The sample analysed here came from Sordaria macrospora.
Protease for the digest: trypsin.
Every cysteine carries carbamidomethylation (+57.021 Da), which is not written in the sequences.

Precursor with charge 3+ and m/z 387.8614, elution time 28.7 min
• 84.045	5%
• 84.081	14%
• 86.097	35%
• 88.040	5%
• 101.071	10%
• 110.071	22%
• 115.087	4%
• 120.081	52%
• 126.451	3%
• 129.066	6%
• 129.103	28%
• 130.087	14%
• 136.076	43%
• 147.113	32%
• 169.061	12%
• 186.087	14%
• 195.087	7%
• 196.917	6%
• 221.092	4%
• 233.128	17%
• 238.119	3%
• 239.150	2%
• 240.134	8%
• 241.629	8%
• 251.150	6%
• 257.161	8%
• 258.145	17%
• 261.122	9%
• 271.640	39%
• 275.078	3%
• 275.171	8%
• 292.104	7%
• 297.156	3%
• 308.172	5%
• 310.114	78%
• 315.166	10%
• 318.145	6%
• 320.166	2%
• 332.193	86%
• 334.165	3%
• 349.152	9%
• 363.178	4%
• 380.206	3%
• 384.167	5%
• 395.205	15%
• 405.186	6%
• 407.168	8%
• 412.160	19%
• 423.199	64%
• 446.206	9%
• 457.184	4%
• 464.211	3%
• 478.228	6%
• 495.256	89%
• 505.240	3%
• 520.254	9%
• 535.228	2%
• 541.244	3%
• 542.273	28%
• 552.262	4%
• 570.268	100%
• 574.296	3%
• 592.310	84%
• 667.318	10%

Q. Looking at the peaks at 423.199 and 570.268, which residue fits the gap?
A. Delta = 147.069; match: phenylalanine (F) (residue mass 147.068).

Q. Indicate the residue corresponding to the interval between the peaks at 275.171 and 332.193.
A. Here the gap is 57.022, a match for glycine (G) with its residue mass of 57.021.

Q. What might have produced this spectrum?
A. DGHLFPYGQK [secure, 99%]

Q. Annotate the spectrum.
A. y1 (147.11); y2 (275.17); y3 (332.19); y4 (495.26); y5 (592.31); b3 (310.11); b4 (423.20); b5 (570.27); b6 (667.32); b6++ (334.17); y1-H2O (129.10); y1-NH3 (130.09); y2-H2O (257.16); y2-NH3 (258.15); y3-NH3 (315.17); y4-NH3 (478.23); b3-H2O (292.10); b4-H2O (405.19); b5-H2O (552.26); a1 (88.04); a4 (395.21); a5 (542.27); internal GQ (186.09); internal GH (195.09); internal YG (221.09); internal PY-CO (233.13); internal HL (251.15); internal PY (261.12); internal GHL (308.17); internal PYG (318.15); internal YGQ (349.15); internal PYGQ (446.21); imm. Q-NH3 (84.05); imm. K-NH3 (84.08); imm. L/I (86.10); imm. Q (101.07); imm. H (110.07); imm. F (120.08); imm. Y (136.08)

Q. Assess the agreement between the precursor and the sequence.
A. The theoretical value, m/z 387.8611, yields a relative error of +0.8 ppm.

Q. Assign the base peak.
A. The ion b5 gives the peak at m/z 570.268; it corresponds to the first 5 residues (DGHLF), charge 1+.

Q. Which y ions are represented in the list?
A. y1, y2, y3, y4 and y5.